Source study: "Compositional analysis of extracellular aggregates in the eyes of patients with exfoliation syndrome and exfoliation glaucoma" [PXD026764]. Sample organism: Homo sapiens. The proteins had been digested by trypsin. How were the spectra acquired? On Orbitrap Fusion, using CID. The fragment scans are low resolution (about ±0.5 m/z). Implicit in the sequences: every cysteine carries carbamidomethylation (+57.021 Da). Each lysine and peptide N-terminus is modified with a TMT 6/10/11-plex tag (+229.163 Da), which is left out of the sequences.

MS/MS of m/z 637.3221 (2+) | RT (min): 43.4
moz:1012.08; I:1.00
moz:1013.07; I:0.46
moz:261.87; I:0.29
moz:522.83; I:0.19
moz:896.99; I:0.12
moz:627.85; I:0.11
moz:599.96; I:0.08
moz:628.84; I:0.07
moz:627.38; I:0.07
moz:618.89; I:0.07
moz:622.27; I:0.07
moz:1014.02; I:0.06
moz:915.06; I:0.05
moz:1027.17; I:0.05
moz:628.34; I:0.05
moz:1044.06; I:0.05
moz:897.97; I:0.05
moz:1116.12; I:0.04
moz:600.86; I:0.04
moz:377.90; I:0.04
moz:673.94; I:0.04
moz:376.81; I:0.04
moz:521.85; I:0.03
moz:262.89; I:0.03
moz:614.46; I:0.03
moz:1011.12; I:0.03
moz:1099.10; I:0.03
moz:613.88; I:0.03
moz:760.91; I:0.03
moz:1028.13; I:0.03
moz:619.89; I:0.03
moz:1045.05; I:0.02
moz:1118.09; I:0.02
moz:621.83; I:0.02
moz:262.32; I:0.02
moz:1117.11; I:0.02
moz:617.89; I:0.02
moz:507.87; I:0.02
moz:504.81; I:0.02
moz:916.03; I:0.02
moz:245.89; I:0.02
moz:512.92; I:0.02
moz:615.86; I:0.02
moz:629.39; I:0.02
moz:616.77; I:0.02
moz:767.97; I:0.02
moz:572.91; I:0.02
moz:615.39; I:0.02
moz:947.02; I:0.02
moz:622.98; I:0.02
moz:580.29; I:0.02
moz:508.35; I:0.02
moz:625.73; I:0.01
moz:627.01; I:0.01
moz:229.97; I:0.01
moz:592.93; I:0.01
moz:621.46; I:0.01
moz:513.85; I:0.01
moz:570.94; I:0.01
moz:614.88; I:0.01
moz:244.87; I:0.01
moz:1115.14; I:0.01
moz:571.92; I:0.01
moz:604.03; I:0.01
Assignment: PWSPAEDSR
Probability: 95%
Chemical formula: C53[13C]4H85N14[15N]O18
Precursor mass error: -0.4 ppm
Explained intensity: 59%
Bond coverage: 5 of 8
Protein match: ADAMTS-like protein 5 (ADAMTSL5, Q6ZMM2)
Precursor neutral mass: 1272.630 Da
Labelled peaks:
y2 261.87
y3 376.81
b3 599.96
b3 isotope 600.86
p-H2O²⁺ 627.85
y6 673.94
y7 760.91
b6 896.99
b6 isotope 897.97
b7 1012.08
b7 isotope 1013.07
b8 1099.10